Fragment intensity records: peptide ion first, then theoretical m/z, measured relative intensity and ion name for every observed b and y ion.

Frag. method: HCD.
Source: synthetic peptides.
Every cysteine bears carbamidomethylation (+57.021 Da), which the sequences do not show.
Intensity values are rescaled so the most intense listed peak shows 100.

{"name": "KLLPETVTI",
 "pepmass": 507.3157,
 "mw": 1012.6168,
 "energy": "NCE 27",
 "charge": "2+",
 "peaks": [[132.102, 39, "y1"], [233.150, 100, "y2"], [242.186, 3, "b2"], [332.218, 1, "y3"], [341.710, 3, "b6++"], [355.270, 38, "b3"], [433.266, 5, "y4"], [441.768, 15, "b8++"], [452.323, 1, "b4"], [581.366, 8, "b5"], [659.361, 24, "y6"], [682.413, 30, "b6"], [772.445, 3, "y7"], [781.482, 90, "b7"], [882.529, 40, "b8"]]}

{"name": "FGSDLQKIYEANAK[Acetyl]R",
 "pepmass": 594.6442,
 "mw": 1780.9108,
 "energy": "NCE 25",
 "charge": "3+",
 "peaks": [[175.119, 3, "y1"], [205.097, 24, "b2"], [265.656, 2, "y4++"], [292.129, 6, "b3"], [301.174, 8, "y5++"], [345.224, 8, "y2"], [407.156, 7, "b4"], [416.262, 14, "y3"], [445.243, 7, "b8++"], [447.227, 14, "y7++"], [520.240, 6, "b5"], [526.774, 2, "b9++"], [530.305, 40, "y4"], [567.817, 14, "y9++"], [591.295, 11, "b10++"], [601.342, 47, "y5"], [626.814, 4, "b11++"], [631.846, 16, "y10++"], [648.299, 8, "b6"], [683.836, 2, "b12++"], [688.388, 26, "y11++"], [730.384, 42, "y6"], [745.902, 26, "y12++"], [776.394, 13, "b7"], [789.418, 81, "y13++"], [817.928, 100, "y14++"], [889.478, 24, "b8"], [893.448, 38, "y7"], [1006.532, 6, "y8"], [1052.541, 7, "b9"], [1134.627, 3, "y9"], [1181.584, 7, "b10"]]}

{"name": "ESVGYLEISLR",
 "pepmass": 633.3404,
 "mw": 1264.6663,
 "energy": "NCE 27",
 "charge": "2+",
 "peaks": [[175.119, 6, "y1"], [217.082, 13, "b2"], [288.203, 5, "y2"], [316.150, 3, "b3"], [365.727, 1, "y6++"], [373.172, 5, "b4"], [375.235, 24, "y3"], [447.258, 4, "y7++"], [488.319, 28, "y4"], [525.303, 10, "y9++"], [536.235, 4, "b5"], [568.819, 1, "y10++"], [617.362, 65, "y5"], [649.319, 1, "b6"], [730.446, 97, "y6"], [778.362, 1, "b7"], [893.509, 32, "y7"], [950.531, 100, "y8"], [1049.599, 17, "y9"], [1136.631, 2, "y10"]]}

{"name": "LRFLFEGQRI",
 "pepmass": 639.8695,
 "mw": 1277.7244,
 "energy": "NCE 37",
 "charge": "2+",
 "peaks": [[132.102, 1, "y1"], [270.192, 7, "b2"], [288.203, 2, "y2"], [417.261, 2, "b3"], [473.283, 10, "y4"], [530.345, 5, "b4"], [574.322, 4, "b9++"], [583.327, 100, "y9++"], [602.326, 3, "y5"], [677.413, 6, "b5"], [749.394, 11, "y6"], [806.456, 9, "b6"], [862.478, 7, "y7"], [863.477, 5, "b7"], [991.536, 4, "b8"], [1009.547, 12, "y8"]]}

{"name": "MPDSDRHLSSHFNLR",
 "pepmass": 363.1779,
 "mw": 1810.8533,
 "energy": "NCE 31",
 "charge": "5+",
 "peaks": [[175.119, 34, "y1"], [288.203, 18, "y2"], [343.690, 34, "y5++"], [387.206, 10, "y6++"], [402.246, 49, "y3"], [422.899, 4, "y10+++"], [430.722, 8, "y7++"], [490.252, 13, "y12+++"], [528.594, 16, "y13+++"], [549.314, 100, "y4"], [555.794, 4, "y9++"], [686.373, 16, "y5"], [691.358, 2, "y11++"], [773.405, 16, "y6"], [860.437, 24, "y7"], [973.521, 2, "y8"]]}

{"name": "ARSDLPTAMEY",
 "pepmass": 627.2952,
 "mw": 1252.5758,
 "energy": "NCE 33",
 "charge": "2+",
 "peaks": [[182.081, 56, "y1"], [311.124, 6, "y2"], [320.674, 2, "b6++"], [371.198, 5, "b7++"], [406.717, 10, "b8++"], [430.204, 34, "b4"], [442.164, 3, "y3"], [472.237, 5, "b9++"], [543.289, 36, "b5"], [640.341, 1, "b6"], [711.302, 8, "y6"], [741.389, 23, "b7"], [812.426, 100, "b8"], [943.467, 52, "b9"], [1072.509, 26, "b10"]]}